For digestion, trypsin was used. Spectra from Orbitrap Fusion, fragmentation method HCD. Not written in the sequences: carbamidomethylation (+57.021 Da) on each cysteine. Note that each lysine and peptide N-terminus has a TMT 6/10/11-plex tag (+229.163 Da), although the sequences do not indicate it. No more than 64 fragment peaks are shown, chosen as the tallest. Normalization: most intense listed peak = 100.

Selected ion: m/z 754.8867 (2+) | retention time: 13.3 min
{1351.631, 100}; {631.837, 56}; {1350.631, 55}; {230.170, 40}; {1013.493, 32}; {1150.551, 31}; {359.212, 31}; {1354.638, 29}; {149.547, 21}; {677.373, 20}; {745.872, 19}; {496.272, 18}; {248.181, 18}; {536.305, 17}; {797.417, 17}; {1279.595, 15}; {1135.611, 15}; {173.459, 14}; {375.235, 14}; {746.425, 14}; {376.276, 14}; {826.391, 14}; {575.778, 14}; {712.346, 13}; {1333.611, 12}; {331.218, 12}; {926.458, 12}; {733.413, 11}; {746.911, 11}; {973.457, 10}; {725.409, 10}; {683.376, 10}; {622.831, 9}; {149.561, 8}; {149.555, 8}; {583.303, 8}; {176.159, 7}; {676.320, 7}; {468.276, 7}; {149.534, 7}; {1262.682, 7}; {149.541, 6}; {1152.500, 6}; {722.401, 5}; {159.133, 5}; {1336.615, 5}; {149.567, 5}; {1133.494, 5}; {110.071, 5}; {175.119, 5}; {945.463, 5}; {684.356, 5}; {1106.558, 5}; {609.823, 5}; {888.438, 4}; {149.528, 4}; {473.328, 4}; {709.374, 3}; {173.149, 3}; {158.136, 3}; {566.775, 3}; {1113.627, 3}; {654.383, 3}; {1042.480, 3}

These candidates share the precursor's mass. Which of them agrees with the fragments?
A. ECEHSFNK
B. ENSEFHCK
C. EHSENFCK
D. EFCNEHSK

C (EHSENFCK).

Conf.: 90%
Peaks accounted for: 230.170 -> tag ion, 1013.493 -> y6, 1150.551 -> y7, 359.212 -> b1, 745.872 -> p-H2O++, 496.272 -> b2, 536.305 -> y2, 797.417 -> y4, 376.276 -> y1, 826.391 -> b5, 575.778 -> y7++, 712.346 -> b4, 331.218 -> a1, 926.458 -> y5, 973.457 -> b6, 683.376 -> y3, 583.303 -> b3, 468.276 -> a2, 1133.494 -> b7, 110.071 -> H immonium, 945.463 -> a6, 684.356 -> a4, 566.775 -> y7-H2O++